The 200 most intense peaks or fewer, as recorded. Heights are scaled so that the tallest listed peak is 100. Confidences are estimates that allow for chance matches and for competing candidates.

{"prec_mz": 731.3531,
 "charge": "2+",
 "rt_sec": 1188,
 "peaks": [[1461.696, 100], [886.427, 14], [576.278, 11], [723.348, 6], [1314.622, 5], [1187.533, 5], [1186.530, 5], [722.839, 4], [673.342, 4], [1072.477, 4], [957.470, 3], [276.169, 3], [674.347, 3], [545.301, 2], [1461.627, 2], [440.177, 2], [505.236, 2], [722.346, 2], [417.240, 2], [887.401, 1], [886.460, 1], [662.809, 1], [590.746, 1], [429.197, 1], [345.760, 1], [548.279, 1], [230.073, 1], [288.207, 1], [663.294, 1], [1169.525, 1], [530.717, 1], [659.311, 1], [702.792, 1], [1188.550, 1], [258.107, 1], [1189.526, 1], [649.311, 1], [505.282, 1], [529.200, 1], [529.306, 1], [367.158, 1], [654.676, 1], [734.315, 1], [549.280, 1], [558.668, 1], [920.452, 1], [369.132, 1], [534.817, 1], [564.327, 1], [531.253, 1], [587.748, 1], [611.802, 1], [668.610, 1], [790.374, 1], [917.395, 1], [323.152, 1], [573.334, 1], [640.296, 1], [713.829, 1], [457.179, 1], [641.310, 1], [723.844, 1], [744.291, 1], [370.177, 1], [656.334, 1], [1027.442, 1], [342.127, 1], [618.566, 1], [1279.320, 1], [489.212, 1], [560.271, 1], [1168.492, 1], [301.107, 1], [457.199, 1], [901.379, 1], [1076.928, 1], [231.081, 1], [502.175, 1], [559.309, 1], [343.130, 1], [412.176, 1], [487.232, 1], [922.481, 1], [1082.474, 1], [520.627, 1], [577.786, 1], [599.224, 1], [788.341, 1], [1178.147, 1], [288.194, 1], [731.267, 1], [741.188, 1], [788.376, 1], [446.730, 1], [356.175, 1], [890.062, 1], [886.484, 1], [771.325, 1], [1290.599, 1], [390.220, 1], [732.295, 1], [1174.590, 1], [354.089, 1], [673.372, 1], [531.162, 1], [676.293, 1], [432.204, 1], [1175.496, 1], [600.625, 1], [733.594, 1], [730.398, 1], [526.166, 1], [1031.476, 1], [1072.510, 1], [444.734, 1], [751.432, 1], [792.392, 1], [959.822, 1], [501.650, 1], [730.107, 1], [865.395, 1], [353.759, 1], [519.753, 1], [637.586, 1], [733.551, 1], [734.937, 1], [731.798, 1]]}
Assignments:
258.107	int EGA
276.169	b2
288.207	y2
342.127	int PDE
390.220	b3
417.240	y3
487.232	b4-H2O
505.236	b4
545.301	y5
548.279	a5
549.280	a5+i
576.278	b5
587.748	b11²⁺
599.224	int PDEGAE
649.311	y12-NH3²⁺
656.334	y6-H2O
673.342	b6
674.347	b6+i
722.346	precursor-H2O²⁺
722.839	precursor-NH3²⁺
771.325	b7-NH3
788.341	b7
886.427	y8
917.395	b8
957.470	y9
1027.442	b10-H2O
1072.477	y10
1169.525	y11-NH3
1186.530	y11
1187.533	y11+i
1314.622	y12
1461.696	precursor
What it could be:
1. FKNDAPDEGAELR, probability 99%
Modified residues: none
Calculated monoisotopic mass: 1460.6896 Da
Error: +1.4 ppm
Matched intensity: 72%
Backbone bonds with an ion: 10 of 12
Organism: Caulobacter vibrioides
Residues the ladder does not order: G9-A10, L12-R13

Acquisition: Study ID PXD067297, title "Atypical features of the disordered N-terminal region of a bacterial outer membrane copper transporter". The sample was sourced from Caulobacter vibrioides NA1000. Recorded for this sample: strain: NA1000; medium: PYE. The protein sample was treated with trypsin for digestion. Recorded on timsTOF Pro.